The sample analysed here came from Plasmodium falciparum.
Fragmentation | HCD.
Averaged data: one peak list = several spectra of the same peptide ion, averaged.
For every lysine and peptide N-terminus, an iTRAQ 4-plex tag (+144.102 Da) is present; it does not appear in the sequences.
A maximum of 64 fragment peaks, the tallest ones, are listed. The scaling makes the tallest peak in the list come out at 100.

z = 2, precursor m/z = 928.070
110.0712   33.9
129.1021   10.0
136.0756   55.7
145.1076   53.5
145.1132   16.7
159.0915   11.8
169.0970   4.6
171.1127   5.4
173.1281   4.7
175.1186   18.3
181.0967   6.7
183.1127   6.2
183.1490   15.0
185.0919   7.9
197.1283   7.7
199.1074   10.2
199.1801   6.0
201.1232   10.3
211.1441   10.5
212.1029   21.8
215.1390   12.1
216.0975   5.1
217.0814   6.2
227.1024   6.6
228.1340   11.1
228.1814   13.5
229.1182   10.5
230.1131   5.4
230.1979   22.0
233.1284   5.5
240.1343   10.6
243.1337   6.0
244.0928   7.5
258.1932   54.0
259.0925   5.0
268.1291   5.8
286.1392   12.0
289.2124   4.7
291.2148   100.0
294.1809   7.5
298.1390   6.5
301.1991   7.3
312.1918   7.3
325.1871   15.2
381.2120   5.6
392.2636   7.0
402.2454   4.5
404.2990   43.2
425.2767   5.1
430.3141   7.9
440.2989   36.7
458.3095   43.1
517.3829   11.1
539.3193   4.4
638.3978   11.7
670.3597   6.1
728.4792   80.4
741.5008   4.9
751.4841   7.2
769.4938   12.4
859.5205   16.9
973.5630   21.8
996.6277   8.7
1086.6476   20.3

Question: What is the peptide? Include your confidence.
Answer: LISPTIINMPNILK [very strong, 99%]

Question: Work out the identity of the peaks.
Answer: 145.11 intact tag, 171.11 int(PT-CO), 173.13 int(IS-CO), 181.10 int(PT-H2O), 183.11 int(IS-H2O), 185.09 int(SP), 197.13 int(TI-H2O), 199.11 int(PT), 201.12 int(IS), 212.10 int(PN), 215.14 int(TI), 228.13 int(IN), 230.20 a1, 258.19 b1, 268.13 int(SPT-H2O), 286.14 int(SPT), 291.21 y1, 294.18 int(PTI-H2O), 312.19 int(PTI), 325.19 int(PNI), 404.30 y2, 425.28 int(PTII), 430.31 a3, 440.30 b3-H2O, 458.31 b3, 517.38 y3, 539.32 int(PTIIN), 638.40 b5-H2O, 670.36 int(PTIINM), 728.48 y5, 741.50 a6, 751.48 b6-H2O, 769.49 b6, 859.52 y6, 973.56 y7, 996.63 b8, 1086.65 y8

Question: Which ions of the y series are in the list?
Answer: y1, y2, y3, y5, y6, y7 and y8.

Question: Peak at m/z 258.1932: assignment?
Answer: You are looking at b1 at m/z 258.1932, which corresponds to the first residue (L), charge 1+.